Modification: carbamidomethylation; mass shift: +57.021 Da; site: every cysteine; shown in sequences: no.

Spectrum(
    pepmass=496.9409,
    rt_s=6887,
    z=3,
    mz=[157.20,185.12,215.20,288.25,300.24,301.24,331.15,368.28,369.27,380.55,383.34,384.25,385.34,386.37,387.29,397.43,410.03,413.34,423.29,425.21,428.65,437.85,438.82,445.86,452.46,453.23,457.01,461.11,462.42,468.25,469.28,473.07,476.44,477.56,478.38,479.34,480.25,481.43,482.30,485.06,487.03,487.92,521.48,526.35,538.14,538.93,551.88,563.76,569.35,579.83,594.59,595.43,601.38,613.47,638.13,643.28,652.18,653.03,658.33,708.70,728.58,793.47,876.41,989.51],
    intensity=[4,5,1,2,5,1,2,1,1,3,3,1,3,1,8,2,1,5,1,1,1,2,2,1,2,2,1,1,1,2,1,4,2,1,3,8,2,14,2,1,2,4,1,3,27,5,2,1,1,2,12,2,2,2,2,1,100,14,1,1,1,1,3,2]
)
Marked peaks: 288.25 is y2+ +IR, 387.29 is y3+ +V, 613.47 is y5+ +LL, 638.13 is y11++, 876.41 is b8+, 989.51 is b9+ +L, 551.88 is b10++ +L, 157.20 is y1-H2O+, 413.34 is b4-H2O+, 526.35 is b5-H2O+
Candidates, best first: {"TLESIGCDLLVIR": "fairly high, 90%"}
Modifications: only the fixed ones
Formula: C64H113N17O21S
Theoretical neutral mass: 1487.8018 Da
Explained intensity: 11%
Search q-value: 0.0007
Protein: Aspartate carbamoyltransferase catalytic subunit (pyrB, A6QGA1)
Protein positions: 88-100
Species: Staphylococcus aureus
Measured neutral mass: 1487.801 Da
Stretches of unproven order: T1-L2, E3-D8, I12-R13

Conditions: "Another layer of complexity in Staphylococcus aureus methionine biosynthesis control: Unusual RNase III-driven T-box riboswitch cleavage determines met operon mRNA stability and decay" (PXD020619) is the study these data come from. This one is from Staphylococcus aureus subsp. aureus str. Newman. Conditions of this sample: strain: Newman; material: cells; medium: chemically defined medium without methionine; treatment: methionine addition after methionine deprivation; dose: 10 mM methionine; time: 60 min after methionine addition; method: Orbitrap Elite, label-free. The digest was prepared with trypsin. How were the ions fragmented? By CID. Fragments were measured at unit resolution, so match them within 0.5 m/z.